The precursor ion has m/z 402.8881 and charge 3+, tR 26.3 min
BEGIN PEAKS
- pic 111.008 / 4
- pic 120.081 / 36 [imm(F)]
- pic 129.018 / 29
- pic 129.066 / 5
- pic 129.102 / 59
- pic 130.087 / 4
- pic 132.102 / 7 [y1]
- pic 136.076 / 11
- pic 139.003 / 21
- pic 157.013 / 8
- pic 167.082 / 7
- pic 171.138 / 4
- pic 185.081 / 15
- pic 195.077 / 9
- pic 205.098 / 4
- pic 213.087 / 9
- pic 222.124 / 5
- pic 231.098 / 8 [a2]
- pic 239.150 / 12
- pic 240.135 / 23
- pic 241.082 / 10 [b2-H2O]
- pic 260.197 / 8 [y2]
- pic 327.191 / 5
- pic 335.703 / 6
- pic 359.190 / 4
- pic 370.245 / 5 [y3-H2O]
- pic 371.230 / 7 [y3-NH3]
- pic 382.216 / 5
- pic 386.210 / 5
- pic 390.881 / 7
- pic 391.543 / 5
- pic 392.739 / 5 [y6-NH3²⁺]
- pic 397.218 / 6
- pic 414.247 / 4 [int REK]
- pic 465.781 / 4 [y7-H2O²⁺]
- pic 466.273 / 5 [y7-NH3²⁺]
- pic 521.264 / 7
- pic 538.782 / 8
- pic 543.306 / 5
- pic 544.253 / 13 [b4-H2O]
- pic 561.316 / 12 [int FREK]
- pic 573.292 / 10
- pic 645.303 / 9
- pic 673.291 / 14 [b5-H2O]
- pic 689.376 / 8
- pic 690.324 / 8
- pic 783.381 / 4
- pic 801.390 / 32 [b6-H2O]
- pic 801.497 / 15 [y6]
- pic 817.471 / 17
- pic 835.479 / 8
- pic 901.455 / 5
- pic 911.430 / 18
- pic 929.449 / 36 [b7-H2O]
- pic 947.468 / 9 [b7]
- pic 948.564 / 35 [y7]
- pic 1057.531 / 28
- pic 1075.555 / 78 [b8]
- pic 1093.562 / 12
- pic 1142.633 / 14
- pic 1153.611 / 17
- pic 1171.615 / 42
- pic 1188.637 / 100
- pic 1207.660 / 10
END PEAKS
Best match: EEFREKQKL, probability 99%
Formula: C53H87N15O17
Intensity explained: 36%
Bond coverage: 4 of 8
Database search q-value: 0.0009
Order taken from the database: R4-Q7

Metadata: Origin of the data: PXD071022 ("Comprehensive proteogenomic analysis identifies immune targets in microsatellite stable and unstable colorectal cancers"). The sample analysed here came from Homo sapiens. No protease digestion was performed before the peptides were measured. Tandem mass spectra were obtained on Orbitrap Ascend.